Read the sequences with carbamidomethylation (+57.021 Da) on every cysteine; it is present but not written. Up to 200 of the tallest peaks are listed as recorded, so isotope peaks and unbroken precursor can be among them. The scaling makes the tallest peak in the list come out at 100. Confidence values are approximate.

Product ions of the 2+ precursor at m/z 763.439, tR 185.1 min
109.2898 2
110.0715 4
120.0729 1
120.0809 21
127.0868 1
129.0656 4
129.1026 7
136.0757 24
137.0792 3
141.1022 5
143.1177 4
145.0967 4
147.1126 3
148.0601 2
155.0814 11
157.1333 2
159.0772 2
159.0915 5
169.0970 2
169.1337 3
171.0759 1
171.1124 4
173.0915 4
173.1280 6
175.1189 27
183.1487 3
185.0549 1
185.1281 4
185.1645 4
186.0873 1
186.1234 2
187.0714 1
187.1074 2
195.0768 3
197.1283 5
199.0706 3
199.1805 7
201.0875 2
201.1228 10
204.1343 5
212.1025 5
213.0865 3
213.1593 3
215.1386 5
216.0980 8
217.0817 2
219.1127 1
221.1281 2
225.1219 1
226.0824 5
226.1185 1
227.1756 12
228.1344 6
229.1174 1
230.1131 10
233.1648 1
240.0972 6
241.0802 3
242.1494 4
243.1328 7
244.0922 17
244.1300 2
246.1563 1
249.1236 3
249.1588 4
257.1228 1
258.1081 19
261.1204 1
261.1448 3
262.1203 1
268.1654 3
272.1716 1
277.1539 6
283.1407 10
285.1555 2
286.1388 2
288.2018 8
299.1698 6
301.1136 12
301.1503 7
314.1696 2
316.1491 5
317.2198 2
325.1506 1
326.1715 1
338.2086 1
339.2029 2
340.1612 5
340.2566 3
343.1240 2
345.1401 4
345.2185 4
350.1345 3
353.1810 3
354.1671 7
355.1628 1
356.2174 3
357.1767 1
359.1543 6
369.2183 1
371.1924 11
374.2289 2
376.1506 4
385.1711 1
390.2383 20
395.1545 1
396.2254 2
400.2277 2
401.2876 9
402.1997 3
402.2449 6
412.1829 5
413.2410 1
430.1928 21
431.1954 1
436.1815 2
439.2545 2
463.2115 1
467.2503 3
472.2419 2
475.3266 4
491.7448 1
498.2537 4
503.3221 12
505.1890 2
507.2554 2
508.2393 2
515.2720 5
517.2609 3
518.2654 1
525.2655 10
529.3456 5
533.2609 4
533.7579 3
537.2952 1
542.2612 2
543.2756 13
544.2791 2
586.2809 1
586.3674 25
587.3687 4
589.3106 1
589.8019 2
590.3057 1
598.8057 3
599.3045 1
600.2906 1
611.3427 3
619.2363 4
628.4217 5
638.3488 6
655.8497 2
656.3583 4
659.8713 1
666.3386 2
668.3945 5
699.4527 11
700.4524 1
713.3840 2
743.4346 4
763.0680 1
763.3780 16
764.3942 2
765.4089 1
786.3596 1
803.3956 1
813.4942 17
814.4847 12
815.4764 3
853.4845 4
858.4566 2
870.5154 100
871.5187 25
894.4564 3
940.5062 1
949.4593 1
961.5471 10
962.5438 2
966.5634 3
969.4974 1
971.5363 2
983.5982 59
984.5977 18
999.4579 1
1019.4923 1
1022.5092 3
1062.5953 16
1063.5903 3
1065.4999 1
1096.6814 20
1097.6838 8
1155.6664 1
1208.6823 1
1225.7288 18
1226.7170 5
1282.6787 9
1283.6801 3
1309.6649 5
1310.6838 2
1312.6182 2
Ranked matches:
1. ATQELLGNLGQLLR (99%)
Mods: none
Calculated mass: 1524.8624 Da
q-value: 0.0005
Order taken from the database: A1-T2
Interpreted peaks:
y1: 175.1189
y2: 288.2018
y3: 401.2876
y4: 529.3456
y5: 586.3674
y6: 699.4527
y7: 813.4942
y8: 870.5154
y9: 983.5982
y10: 1096.6814
y11: 1225.7288
b2: 173.0915
b3: 301.1503
b4: 430.1928
b5: 543.2756
b6: 656.3583
b7: 713.3840
b9: 940.5062
y8-NH3: 853.4845
y9-NH3: 966.5634
y12-H2O++: 668.3945
b2-H2O: 155.0814
b3-H2O: 283.1407
b4-H2O: 412.1829
b5-H2O: 525.2655
b6-H2O: 638.3488
a2: 145.0967
a4: 402.1997
int. LG-CO: 143.1177
int. LG: 171.1124
int. GQ: 186.0873
int. LL-CO: 199.1805
int. TQ-H2O: 212.1025
int. EL-CO: 215.1386
int. EL-H2O: 225.1219
int. LL: 227.1756
int. NL: 228.1344
int. TQ: 230.1131
int. QE-H2O: 240.0972
int. QL: 242.1494
int. EL: 243.1328
int. QE: 258.1081
int. LGN: 285.1555
int. LGQ: 299.1698
int. ELL-H2O: 338.2086
int. QEL-H2O: 353.1810
int. ELL: 356.2174
int. TQE: 359.1543
int. QEL: 371.1924
int. ELLG: 413.2410
int. TQEL: 472.2419
b4 iso1: 431.1954
b5 iso1: 544.2791
y5 iso1: 587.3687
y6 iso1: 700.4524
y8 iso1: 871.5187
y9 iso1: 984.5977
y10 iso1: 1097.6838

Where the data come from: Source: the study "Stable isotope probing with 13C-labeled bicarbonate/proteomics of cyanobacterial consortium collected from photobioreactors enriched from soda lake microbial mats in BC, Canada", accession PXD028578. Sample source (organism): Phormidium sp. OSCR. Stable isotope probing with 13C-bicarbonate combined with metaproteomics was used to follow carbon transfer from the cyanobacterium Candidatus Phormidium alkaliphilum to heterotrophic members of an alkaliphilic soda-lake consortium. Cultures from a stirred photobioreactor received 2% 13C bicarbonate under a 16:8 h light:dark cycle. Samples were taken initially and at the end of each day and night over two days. Recorded for this sample: material: cell pellet; treatment: 13C-bicarbonate (2% 13C); setting: stirred photobioreactor, 16:8 h light:dark. Proteolysis: trypsin. How were the spectra acquired? On Q Exactive, using HCD.